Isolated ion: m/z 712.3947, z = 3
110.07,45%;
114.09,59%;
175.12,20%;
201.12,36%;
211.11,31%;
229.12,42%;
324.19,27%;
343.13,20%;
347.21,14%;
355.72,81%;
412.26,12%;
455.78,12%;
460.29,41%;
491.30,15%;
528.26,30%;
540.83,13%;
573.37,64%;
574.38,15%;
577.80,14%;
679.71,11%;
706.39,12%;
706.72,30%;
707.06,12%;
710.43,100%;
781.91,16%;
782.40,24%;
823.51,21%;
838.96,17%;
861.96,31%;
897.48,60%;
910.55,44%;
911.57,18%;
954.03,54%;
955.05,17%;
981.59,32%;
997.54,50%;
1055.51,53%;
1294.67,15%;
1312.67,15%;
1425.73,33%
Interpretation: [Acetyl]-VSLAADRGGADVASIHLLTAR
Match confidence: very high, 99%
Could also be: n/a
PTMs: acetylation on the N-terminus
Monoisotopic mass: 2134.1495 Da
Precursor error: +6.0 ppm
Bond coverage: 13 of 20
Precursor neutral mass: 2134.162 Da
Residues whose order the peaks leave open: A5-D11, T19-A20
Annotation:
110.07 imm(H)
114.09 a(1)
175.12 y(1)
201.12 a(2)
211.11 b(2)-H2O
229.12 b(2)
324.19 b(3)-H2O
347.21 y(3)
355.72 y(6)^2
412.26 y(7)^2
455.78 y(8)^2
460.29 y(4)
491.30 y(9)^2
528.26 b(11)^2
540.83 y(10)^2
573.37 y(5)
577.80 b(12)^2
706.39 p-H2O^3
706.72 p-NH3^3
710.43 y(6)
781.91 b(16)^2
823.51 y(7)
861.96 y(17)^2
897.48 y(18)^2
910.55 y(8)
954.03 y(19)^2
981.59 y(9)
997.54 y(20)^2
1055.51 b(11)
1425.73 b(15)

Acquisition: Organism(s): Homo sapiens. The proteins had been digested by trypsin. These are HCD spectra.